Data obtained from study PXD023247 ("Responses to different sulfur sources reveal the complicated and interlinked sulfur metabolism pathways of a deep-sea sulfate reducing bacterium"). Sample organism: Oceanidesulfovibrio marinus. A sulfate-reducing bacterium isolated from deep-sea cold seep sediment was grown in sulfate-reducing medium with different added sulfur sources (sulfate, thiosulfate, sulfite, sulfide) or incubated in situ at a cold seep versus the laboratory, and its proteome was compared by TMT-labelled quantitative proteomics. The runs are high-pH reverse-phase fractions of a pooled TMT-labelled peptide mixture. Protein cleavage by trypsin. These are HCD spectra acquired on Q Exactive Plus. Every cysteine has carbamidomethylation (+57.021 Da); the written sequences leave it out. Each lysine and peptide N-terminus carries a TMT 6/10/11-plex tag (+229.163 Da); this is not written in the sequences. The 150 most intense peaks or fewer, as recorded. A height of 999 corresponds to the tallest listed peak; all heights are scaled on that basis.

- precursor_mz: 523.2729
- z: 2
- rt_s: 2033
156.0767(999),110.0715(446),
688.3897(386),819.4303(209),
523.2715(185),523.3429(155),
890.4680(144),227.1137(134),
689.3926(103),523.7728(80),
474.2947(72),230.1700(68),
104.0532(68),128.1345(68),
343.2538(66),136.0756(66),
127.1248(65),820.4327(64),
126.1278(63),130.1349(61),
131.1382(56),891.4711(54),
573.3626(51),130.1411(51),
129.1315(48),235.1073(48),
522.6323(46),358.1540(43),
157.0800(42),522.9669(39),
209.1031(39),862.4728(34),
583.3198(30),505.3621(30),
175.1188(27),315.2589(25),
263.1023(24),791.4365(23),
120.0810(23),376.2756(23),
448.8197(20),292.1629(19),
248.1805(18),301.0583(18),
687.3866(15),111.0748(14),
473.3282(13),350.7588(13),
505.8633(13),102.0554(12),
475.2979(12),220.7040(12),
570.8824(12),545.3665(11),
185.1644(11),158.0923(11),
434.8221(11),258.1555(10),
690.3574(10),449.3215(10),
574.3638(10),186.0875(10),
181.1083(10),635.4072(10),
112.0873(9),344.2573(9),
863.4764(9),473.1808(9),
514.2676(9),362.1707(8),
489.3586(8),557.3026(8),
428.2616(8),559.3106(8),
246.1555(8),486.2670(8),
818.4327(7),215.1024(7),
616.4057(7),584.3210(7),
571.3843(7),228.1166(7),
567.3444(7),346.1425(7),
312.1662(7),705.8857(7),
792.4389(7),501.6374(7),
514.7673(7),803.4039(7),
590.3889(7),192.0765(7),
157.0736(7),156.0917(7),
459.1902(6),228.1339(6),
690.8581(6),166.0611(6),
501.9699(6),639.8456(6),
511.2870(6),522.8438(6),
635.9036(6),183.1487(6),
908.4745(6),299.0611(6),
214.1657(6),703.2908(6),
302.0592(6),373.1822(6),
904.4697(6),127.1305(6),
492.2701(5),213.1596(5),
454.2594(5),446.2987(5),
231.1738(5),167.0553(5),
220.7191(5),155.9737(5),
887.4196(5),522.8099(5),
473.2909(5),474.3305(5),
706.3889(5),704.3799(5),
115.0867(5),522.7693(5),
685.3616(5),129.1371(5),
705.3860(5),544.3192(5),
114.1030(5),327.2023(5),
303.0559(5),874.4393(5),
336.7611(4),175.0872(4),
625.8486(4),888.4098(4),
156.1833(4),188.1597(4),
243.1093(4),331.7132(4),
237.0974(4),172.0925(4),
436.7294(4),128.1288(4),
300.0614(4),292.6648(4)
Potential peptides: {"LMVDMAH": 0.99}
Formula: C42[13C]4H77N10[15N]O12S2 | Precursor error: +1.3 ppm | Share of listed intensity explained: 76% | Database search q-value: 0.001 | Protein match: Serine hydroxymethyltransferase (glyA, A0ABX6NE86) | Location: 194-200 | Protein's organism: Oceanidesulfovibrio marinus | Residues whose order the peaks leave open: none
Annotation:
| m/z | ion |
|---|---|
| 156.0767 | y1 |
| 227.1137 | y2 |
| 358.1540 | y3 |
| 473.1808 | y4 |
| 237.0974 | y4(2+) |
| 703.2908 | y6 |
| 343.2538 | b1 |
| 474.2947 | b2 |
| 573.3626 | b3 |
| 688.3897 | b4 |
| 819.4303 | b5 |
| 890.4680 | b6 |
| 209.1031 | y2-H2O |
| 315.2589 | a1 |
| 446.2987 | a2 |
| 545.3665 | a3 |
| 791.4365 | a5 |
| 862.4728 | a6 |
| 514.2676 | parent-H2O(2+) |
| 523.2715 | parent(2+) |
| 215.1024 | int(VD) |
| 346.1425 | int(MVD) |
| 104.0532 | Imm-M |
| 110.0715 | Imm-H |
| 230.1700 | whole tag |
| 126.1278 | reporter |
| 127.1248 | reporter |
| 127.1305 | reporter |
| 128.1288 | reporter |
| 128.1345 | reporter |
| 129.1315 | reporter |
| 129.1371 | reporter |
| 130.1349 | reporter |
| 130.1411 | reporter |
| 131.1382 | reporter |
| 111.0748 | Imm-H isotope |
| 228.1166 | y2 isotope |
| 231.1738 | whole tag isotope |
| 344.2573 | b1 isotope |
| 475.2979 | b2 isotope |
| 514.7673 | parent-H2O(2+) isotope |
| 523.7728 | parent(2+) isotope |
| 574.3638 | b3 isotope |
| 689.3926 | b4 isotope |
| 792.4389 | a5 isotope |
| 820.4327 | b5 isotope |
| 863.4764 | a6 isotope |
| 891.4711 | b6 isotope |